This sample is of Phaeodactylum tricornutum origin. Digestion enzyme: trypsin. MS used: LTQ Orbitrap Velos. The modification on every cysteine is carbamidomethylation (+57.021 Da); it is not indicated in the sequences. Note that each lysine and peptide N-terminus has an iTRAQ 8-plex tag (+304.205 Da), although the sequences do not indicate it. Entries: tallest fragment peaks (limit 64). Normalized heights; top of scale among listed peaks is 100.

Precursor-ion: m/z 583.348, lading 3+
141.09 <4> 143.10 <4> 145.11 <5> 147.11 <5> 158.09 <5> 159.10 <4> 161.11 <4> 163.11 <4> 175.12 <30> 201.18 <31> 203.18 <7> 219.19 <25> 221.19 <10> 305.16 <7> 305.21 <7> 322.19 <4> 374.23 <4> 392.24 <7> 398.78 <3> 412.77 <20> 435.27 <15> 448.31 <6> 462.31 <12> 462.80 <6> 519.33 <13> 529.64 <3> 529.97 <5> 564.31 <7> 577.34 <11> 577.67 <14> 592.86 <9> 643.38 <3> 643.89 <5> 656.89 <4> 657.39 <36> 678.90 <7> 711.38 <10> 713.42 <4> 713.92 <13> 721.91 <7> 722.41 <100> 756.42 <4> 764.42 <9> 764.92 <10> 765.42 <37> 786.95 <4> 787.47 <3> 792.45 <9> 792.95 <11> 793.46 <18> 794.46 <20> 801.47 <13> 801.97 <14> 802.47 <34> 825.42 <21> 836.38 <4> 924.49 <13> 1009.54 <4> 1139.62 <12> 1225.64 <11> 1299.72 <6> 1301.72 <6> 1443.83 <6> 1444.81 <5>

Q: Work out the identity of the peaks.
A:
175.12,y1
322.19,y2
435.27,y3
564.31,y4
711.38,y5
825.42,y6
924.49,y7
678.90,y8^2
392.24,b1
412.77,b2^2
462.31,b3^2
519.33,b4^2
592.86,b5^2
657.39,b6^2
713.92,b7^2
158.09,y1-NH3
305.16,y2-NH3
577.34,precursor-H2O^3
577.67,precursor-NH3^3
305.21,whole tag

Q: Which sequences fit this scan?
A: SKVNFEIFR - 99%

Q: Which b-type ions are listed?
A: b1, b2, b3, b4, b5, b6 and b7.

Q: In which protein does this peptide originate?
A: Iron starvation induced protein (ISIP2A, B7FYL2), residues 344 to 352.

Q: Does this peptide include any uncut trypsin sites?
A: The number of missed sites is 1: after K2.

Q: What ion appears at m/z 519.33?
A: m/z 519.33 corresponds to b4^2, i.e. the first 4 residues (SKVN), charge 2+.